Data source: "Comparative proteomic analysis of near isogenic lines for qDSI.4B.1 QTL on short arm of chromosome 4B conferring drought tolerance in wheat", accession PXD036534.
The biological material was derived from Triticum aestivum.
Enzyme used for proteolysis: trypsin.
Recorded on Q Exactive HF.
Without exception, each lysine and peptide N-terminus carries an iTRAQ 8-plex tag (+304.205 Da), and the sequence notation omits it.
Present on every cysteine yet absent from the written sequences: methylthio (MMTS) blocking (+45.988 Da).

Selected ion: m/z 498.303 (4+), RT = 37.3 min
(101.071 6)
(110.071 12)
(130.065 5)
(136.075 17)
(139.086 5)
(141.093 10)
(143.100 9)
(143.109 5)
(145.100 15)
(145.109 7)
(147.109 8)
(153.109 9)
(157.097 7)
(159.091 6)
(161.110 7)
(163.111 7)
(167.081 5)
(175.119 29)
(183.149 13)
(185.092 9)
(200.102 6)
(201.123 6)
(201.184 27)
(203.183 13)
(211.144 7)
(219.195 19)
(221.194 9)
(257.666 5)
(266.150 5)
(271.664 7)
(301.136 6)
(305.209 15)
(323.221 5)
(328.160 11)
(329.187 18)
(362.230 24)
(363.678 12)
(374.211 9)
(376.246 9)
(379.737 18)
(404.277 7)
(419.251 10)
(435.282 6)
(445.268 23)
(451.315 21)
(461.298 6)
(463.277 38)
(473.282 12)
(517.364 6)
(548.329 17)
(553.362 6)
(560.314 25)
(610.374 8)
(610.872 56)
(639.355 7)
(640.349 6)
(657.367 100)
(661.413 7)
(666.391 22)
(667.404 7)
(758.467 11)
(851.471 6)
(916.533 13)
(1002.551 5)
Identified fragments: y1 +R 175.119, y3 +AQ 374.211, y4 +V 473.282, y5 +S 560.314, y6 +P 657.367, y6²⁺ 329.187, b1 +G 362.230, b2 +T 463.277, b5²⁺ +PLK 553.362, b6²⁺ +D 610.872, y6-H2O 639.355, b2-H2O 445.268, a2 435.282, int. PS-CO 157.097, int. PS-H2O 167.081, int. PL-CO 183.149, int. PS 185.092, int. AQ 200.102, int. PL 211.144, int. LKD 661.413, int. PLKD 758.467, imm(Q) 101.071, cleaved tag 305.209
Sequences that fit:
1. GTPLKDIPSVAQR (99%)
Modifications: only the fixed ones
Chemical formula: C74[13C]14H152N24[15N]2O25
Share of listed intensity explained: 52%
Neutral mass: 1989.183 Da
Stretches of unproven order: P3-K5, A11-Q12